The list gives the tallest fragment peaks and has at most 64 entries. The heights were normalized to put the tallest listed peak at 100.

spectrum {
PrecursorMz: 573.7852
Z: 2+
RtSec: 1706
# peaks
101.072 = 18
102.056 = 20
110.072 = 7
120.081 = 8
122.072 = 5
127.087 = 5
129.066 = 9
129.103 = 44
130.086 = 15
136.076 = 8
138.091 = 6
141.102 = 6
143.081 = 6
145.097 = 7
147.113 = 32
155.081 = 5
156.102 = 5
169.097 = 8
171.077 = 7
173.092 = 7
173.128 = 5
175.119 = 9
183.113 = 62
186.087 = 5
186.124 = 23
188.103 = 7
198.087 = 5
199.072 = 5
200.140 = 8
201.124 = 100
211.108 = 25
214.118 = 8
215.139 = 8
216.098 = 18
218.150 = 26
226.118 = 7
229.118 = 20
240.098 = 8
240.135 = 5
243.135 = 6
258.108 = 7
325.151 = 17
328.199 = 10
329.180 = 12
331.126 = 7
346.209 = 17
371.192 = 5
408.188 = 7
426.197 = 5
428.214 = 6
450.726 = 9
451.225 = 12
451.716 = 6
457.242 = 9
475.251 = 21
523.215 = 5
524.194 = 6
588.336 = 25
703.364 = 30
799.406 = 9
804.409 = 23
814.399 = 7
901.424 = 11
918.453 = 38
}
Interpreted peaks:
mz,ion
147.113,y1
218.150,y2
346.209,y3
475.251,y4
588.336,y5
703.364,y6
804.409,y7
918.453,y8
229.118,b2
129.103,y1-H2O
130.086,y1-NH3
200.140,y2-H2O
328.199,y3-H2O
329.180,y3-NH3
457.242,y4-H2O
901.424,y8-NH3
450.726,y8-H2O++
211.108,b2-H2O
325.151,b3-H2O
426.197,b4-H2O
102.056,a1
201.124,a2
186.124,int VN-CO
188.103,int NT-CO
198.087,int NT-H2O
214.118,int VN
215.139,int LE-CO
216.098,int NT
240.098,int EQ-H2O
243.135,int LE
258.108,int EQ
331.126,int NTD
371.192,int LEQ
101.072,imm(Q)
Best hit: EVNTDLEQAK (very high, 99%)
Error: -0.5 ppm
Bonds covered: 8 of 9
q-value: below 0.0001
Organism: Drosophila melanogaster
Observed mass: 1145.556 Da
Residues whose order the peaks leave open: E1-V2

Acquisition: Organism of origin: Drosophila melanogaster. For digestion, trypsin was used. Instrument and fragmentation method: Q Exactive, HCD.